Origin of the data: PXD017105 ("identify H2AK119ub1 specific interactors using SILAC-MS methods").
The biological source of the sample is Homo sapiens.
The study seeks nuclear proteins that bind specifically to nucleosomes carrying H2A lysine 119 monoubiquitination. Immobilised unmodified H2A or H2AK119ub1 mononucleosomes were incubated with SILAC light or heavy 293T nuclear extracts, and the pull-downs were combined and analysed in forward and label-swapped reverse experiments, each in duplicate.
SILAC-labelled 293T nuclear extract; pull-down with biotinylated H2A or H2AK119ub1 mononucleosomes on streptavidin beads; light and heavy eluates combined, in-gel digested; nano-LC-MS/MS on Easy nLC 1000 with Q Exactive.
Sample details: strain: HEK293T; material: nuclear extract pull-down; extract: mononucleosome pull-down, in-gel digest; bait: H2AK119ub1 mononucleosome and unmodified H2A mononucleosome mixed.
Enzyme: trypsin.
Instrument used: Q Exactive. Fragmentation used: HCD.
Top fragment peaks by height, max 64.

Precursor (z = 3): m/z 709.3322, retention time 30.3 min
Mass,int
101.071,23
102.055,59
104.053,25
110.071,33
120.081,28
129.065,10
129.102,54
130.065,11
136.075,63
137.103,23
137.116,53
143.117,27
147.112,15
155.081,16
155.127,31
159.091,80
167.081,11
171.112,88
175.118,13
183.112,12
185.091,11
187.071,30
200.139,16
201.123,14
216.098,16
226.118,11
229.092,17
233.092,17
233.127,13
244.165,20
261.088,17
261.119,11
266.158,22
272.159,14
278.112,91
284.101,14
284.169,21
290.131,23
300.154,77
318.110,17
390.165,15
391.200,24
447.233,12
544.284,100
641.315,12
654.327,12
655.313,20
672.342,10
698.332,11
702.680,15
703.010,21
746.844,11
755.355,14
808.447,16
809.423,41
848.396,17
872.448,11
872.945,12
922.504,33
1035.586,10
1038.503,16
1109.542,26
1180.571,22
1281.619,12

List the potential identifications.
#1 LGEMWNNTAADDK(+8.01)QPYEK(+8.01) - 99%

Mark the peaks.
101.071 is immonium Q, 102.055 is immonium E, 104.053 is immonium M, 136.075 is immonium Y, 137.116 is y1-H2O, 143.117 is a2, 155.127 is y1, 159.091 is immonium W, 171.112 is b2, 187.071 is internal GE, 216.098 is internal NT, 226.118 is internal QP, 229.092 is internal NN, 233.092 is internal EM-CO, 261.088 is internal EM, 266.158 is y2-H2O, 272.159 is a3, 284.169 is y2, 300.154 is b3, 318.110 is internal GEM, 390.165 is internal PYE, 447.233 is y3, 544.284 is y4, 641.315 is y11^2, 654.327 is y5-H2O, 655.313 is y5-NH3, 672.342 is y5, 698.332 is y12^2, 746.844 is y13-NH3^2, 755.355 is y13^2, 808.447 is y6, 848.396 is y14^2, 1038.503 is y8, 1109.542 is y9, 1180.571 is y10, 1281.619 is y11

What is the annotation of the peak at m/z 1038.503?
m/z: 1038.503 | Ion: y8 | Description: the last 8 residues (DDKQPYEK), charge 1+

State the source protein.
High mobility group protein B1 (HMGB1, P09429), residues 129 to 146.

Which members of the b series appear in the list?
b2 and b3.

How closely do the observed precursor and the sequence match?
Using the theoretical m/z of 709.3325, one obtains an error of -0.4 ppm.